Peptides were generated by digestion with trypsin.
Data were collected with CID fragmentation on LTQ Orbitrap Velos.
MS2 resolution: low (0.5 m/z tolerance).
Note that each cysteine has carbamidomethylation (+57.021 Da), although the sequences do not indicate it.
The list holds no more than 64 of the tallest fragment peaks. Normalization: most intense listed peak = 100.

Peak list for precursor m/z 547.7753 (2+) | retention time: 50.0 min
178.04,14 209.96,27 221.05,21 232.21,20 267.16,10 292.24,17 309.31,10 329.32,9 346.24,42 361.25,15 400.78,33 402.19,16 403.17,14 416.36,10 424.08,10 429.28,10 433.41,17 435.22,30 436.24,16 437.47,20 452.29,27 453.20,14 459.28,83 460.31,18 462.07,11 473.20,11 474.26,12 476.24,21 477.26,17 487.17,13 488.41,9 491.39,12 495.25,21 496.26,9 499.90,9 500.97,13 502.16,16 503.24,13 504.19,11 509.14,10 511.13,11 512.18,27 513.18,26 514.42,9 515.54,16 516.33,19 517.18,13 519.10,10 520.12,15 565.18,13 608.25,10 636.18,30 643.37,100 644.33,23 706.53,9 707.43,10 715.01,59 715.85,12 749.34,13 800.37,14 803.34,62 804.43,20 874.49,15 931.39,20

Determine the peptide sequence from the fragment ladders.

The 2+ precursor at m/z 547.7753 corresponds to a neutral mass of 1093.536 Da.

y ions: C-terminus first, starting mass water plus a proton (19.018):
y2 232.21: +213.19 = a gap that may be G + R, or N + V (this step gives no order)
y3 346.24: +114.03 = N
y4 459.28: +113.04 = L/I
y6 643.37: +184.09 = a gap that may be A + L/I, or P + S (this step gives no order)
y7 803.34: +159.97 = C(+57.02)
y8 874.49: +71.15 = A
y9 931.39: +56.90 = G
What is left from the last y ion to MH+: 163.15 = Y

b series read N-terminus first; origin at a proton (1.007):
b2 221.05: +220.04 = a gap that may be G + Y (this step gives no order)
b3 292.24: +71.19 = A
b4 452.29: +160.05 = C(+57.02)
b5 565.18: +112.89 = L/I
b6 636.18: +71.00 = A
b7 749.34: +113.16 = L/I
Step from the last b ion to MH+ less water: 327.19 = a gap, not read here

Result: YGACLALN[213.19], incomplete where a mass is shown. Any L could be I.

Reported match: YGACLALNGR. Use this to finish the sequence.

213.19 = GR (calculated 213.123)
Total: 1093.534 Da calculated, 1093.536 Da from the precursor.

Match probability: 99%
Peaks accounted for: 232.21 = y(2) | 346.24 = y(3) | 459.28 = y(4) | 643.37 = y(6) | 803.34 = y(7) | 874.49 = y(8) | 931.39 = y(9) | 221.05 = b(2) | 292.24 = b(3) | 452.29 = b(4) | 565.18 = b(5) | 636.18 = b(6) | 749.34 = b(7) | 424.08 = a(4) | 460.31 = y(4) M+1 | 644.33 = y(6) M+1 | 804.43 = y(7) M+1